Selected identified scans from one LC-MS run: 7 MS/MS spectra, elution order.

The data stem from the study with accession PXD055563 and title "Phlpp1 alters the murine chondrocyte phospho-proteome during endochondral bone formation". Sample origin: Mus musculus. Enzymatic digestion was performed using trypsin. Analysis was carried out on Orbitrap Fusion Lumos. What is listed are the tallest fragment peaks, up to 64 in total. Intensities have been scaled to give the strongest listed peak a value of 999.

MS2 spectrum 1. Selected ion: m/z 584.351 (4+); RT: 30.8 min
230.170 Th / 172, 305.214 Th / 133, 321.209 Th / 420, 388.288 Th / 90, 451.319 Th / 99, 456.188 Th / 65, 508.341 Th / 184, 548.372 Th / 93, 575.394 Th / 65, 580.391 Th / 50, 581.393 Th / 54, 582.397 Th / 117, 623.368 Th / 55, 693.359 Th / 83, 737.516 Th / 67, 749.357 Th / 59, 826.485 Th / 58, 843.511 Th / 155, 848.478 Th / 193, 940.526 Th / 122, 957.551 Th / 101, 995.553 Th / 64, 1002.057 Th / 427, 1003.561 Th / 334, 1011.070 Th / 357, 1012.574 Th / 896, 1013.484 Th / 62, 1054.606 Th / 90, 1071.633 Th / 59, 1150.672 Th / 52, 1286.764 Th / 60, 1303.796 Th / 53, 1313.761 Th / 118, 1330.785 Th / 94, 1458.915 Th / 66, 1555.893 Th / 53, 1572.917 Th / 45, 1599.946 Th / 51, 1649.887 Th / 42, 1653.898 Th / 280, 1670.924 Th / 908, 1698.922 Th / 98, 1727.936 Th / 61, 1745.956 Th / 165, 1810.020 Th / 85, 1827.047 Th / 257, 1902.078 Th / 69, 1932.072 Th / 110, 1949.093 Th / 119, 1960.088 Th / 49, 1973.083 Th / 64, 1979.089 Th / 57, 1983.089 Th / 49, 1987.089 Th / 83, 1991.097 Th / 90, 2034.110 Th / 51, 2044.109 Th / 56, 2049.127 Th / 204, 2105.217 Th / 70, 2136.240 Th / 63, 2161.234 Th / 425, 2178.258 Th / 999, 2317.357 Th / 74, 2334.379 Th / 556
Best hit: (tmtpro)-RRPENPK(tmtpro)PQDGK(tmtpro) - highly likely, 90%
Calculated monoisotopic mass: 2333.3749 Da | Species: Mus musculus
Ions assigned:
whole tag	305.21
y1	451.32
y2	508.34
y3	623.37
b4-NH3	826.49
b4	843.51
y5	848.48
b5-NH3	940.53
b5	957.55
b6	1054.61
b10-NH3	1810.02
b10	1827.05
parent	2334.38

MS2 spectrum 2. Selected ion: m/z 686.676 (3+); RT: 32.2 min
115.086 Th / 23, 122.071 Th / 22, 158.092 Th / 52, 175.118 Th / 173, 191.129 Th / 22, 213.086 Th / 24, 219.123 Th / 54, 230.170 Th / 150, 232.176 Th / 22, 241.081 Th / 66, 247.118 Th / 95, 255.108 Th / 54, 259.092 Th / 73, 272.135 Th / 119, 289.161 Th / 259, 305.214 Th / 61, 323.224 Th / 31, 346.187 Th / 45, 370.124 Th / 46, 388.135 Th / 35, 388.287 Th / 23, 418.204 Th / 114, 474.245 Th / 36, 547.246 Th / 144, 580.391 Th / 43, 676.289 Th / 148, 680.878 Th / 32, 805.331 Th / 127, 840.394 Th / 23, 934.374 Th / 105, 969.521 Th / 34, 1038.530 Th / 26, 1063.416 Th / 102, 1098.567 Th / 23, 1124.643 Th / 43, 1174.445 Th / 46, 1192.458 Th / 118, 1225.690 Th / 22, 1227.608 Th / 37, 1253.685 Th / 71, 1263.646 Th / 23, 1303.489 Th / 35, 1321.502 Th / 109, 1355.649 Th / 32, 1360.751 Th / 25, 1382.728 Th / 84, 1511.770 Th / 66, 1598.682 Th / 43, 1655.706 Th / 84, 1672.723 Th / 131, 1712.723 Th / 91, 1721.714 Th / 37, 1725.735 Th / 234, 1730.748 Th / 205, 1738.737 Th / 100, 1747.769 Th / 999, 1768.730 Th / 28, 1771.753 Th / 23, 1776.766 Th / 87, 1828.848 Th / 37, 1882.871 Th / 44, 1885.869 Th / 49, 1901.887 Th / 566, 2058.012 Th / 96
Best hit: (tmtpro)-K(tmtpro)EEEEEEEENR - almost certain, 99%
Calculated monoisotopic mass: 2057.0046 Da
Ions assigned:
y1-NH3	158.09
y1	175.12
y2-NH3	272.14
y2	289.16
whole tag	305.21
EEE-H2O internal	370.12
EEE internal	388.14
y3	418.20
y4	547.25
y5	676.29
y6	805.33
y7	934.37
y8	1063.42
b4	1124.64
y9-H2O	1174.45
y9	1192.46
a5	1225.69
b5	1253.69
y10-H2O	1303.49
y10	1321.50
b6	1382.73
b7	1511.77
parent	2058.01

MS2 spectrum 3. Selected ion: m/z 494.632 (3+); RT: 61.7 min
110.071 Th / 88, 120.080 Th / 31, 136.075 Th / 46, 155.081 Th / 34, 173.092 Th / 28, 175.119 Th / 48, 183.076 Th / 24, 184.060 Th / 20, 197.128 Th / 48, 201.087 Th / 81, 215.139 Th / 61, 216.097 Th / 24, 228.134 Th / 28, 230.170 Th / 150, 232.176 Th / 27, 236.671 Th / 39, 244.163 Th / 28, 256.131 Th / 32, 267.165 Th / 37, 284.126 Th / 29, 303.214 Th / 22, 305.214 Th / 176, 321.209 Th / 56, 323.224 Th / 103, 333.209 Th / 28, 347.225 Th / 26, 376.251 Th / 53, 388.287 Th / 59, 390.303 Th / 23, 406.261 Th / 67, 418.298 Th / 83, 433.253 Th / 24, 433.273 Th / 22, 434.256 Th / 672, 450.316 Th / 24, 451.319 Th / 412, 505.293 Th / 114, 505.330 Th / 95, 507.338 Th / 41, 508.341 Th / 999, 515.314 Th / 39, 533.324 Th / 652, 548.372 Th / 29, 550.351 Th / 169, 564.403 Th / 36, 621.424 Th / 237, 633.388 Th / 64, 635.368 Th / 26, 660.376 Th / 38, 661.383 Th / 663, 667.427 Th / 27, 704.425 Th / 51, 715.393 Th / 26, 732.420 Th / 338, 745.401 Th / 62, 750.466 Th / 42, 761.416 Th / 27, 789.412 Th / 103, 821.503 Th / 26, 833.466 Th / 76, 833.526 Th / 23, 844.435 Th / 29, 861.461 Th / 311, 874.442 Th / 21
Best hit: (tmtpro)-EVQAEIGK(tmtpro) - almost certain, 99%
Calculated monoisotopic mass: 1480.8746 Da | Species: Mus musculus
Ions assigned:
AE-CO internal	173.09
AE-H2O internal	183.08
AE internal	201.09
VQ internal	228.13
whole tag	305.21
a1	406.26
b1	434.26
y1	451.32
a2	505.33
y2	508.34
b2-H2O	515.31
b2	533.32
y3	621.42
a3	633.39
b3	661.38
a4	704.43
b4-NH3	715.39
b4	732.42
y4	750.47
y5	821.50
a5	833.47
b5-NH3	844.44
b5	861.46

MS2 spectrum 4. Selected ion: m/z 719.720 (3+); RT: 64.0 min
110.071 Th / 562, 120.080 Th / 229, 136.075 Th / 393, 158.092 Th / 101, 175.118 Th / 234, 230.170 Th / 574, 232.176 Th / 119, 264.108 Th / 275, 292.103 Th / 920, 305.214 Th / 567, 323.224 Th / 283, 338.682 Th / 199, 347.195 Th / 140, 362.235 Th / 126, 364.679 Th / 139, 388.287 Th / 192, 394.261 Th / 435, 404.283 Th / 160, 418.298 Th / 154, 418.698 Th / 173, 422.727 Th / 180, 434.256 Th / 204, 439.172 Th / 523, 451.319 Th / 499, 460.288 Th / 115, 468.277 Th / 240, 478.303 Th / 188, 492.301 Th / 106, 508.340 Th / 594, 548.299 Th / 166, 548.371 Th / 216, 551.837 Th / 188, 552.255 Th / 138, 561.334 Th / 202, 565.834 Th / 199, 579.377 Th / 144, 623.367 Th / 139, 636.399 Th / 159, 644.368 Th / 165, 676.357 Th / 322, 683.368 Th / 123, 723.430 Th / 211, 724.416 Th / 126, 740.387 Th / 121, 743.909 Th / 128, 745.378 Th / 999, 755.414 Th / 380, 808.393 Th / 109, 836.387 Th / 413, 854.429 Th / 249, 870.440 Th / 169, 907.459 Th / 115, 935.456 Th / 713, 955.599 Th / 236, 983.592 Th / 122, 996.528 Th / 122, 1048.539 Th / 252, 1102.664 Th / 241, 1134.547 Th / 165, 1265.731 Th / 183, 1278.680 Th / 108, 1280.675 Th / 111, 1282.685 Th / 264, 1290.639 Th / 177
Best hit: (tmtpro)-ENQC(cam)VIISGESGAGK(tmtpro) - almost certain, 99%
Calculated monoisotopic mass: 2156.1393 Da
Ions assigned:
whole tag	305.21
b1	434.26
y1	451.32
y2	508.34
b2	548.30
y3	579.38
y4	636.40
b3	676.36
y5	723.43
a4	808.39
b4	836.39
a5	907.46
b5	935.46
y8	996.53
b6	1048.54

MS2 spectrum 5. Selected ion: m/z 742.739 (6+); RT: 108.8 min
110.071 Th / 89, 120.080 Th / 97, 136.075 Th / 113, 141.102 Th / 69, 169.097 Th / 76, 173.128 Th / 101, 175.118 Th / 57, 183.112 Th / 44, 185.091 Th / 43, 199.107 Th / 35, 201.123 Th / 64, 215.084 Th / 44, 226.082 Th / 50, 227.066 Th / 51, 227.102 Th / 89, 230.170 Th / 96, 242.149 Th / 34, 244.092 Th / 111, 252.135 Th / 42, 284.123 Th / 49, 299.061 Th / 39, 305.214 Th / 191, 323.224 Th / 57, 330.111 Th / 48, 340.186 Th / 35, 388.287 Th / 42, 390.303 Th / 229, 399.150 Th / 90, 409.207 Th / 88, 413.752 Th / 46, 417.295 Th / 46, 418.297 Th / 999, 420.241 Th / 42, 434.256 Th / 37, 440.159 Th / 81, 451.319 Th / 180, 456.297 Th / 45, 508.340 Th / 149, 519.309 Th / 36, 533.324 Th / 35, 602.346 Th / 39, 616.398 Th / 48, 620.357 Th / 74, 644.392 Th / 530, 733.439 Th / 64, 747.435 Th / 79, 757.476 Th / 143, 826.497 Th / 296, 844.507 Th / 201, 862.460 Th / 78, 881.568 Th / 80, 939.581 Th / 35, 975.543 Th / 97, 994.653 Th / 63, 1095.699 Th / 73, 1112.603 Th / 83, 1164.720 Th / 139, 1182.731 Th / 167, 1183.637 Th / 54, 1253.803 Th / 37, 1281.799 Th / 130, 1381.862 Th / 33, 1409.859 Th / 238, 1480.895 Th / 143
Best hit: (tmtpro)-K(tmtpro)GSITSVQAIYVPADDLTDPAPATTFAHLDATTVLSR - highly likely, 90%
Calculated monoisotopic mass: 4450.3881 Da | Species: Mus musculus
Ions assigned:
imm. H	110.07
imm. F	120.08
imm. Y	136.08
y1	175.12
PAD internal	284.12
whole tag	305.21
PADD internal	399.15
y4-H2O	456.30
y7	747.44
y8	862.46
b3	881.57
y9	975.54
b4	994.65
b5	1095.70
y10	1112.60
b6-H2O	1164.72
b6	1182.73
y11	1183.64
a7	1253.80
b7	1281.80
a8	1381.86
b8	1409.86
b9	1480.90

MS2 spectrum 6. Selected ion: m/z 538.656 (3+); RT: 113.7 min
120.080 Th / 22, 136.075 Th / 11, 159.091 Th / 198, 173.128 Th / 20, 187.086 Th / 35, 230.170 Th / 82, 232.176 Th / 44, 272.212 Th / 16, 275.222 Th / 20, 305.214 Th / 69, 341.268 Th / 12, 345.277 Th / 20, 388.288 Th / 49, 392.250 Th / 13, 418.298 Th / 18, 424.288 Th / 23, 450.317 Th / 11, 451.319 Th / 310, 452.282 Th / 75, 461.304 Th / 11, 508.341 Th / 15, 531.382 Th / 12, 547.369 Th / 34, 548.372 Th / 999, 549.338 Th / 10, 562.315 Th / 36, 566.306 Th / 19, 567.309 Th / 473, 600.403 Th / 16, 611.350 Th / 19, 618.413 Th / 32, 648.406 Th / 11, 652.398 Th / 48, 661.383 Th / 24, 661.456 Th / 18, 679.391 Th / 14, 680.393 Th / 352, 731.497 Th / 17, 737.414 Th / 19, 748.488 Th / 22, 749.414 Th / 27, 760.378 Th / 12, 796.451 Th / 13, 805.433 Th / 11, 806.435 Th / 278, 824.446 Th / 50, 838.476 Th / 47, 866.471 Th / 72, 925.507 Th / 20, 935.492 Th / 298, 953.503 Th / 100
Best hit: (tmtpro)-FDLWSLPK(tmtpro) - almost certain, 99%
Calculated monoisotopic mass: 1612.9474 Da | Species: Mus musculus
Ions assigned:
imm. F	120.08
imm. W	159.09
whole tag	305.21
a1	424.29
y1	451.32
b1	452.28
y2	548.37
b2	567.31
a3	652.40
y3	661.46
b3	680.39
y4	748.49
a4	838.48
b4	866.47
a5	925.51
b5-H2O	935.49
b5	953.50

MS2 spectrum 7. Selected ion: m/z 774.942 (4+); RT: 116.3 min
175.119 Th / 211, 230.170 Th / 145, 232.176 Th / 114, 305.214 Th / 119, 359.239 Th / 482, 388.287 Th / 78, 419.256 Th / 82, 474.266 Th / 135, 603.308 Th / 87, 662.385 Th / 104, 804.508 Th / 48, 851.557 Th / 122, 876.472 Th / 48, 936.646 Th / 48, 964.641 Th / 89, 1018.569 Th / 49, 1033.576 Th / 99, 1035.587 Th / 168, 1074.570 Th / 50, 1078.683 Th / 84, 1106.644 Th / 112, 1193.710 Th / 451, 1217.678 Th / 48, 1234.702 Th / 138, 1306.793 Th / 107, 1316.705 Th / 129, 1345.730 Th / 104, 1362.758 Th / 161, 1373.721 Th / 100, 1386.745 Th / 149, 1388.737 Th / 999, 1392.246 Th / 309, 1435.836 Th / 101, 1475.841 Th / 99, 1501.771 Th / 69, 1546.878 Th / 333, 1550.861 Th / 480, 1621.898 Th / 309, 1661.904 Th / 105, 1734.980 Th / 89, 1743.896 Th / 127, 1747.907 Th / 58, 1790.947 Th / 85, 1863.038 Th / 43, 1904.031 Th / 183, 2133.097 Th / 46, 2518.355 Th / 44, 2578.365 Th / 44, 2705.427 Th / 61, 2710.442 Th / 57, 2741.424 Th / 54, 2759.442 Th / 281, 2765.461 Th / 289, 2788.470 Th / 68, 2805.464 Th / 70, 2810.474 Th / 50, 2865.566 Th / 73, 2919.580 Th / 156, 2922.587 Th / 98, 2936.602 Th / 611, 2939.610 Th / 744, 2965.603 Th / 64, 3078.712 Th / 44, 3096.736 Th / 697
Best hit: (tmtpro)-NK(tmtpro)LNDLEDALQQAK(tmtpro)EDLAR - almost certain, 99%
Calculated monoisotopic mass: 3095.7397 Da | Species: Homo sapiens
Ions assigned:
y1	175.12
whole tag	305.21
y3	359.24
b1	419.26
y4	474.27
y5	603.31
b2	851.56
a3	936.65
b3	964.64
b4	1078.68
y7	1106.64
b5	1193.71
y8-NH3	1217.68
y8	1234.70
b6	1306.79
y9-NH3	1345.73
y9	1362.76
b7	1435.84
y10	1475.84
y11	1546.88
b8	1550.86
b9	1621.90
y12	1661.90
b10	1734.98
y13	1790.95
b11	1863.04
y14	1904.03
y16	2133.10
parent	3096.74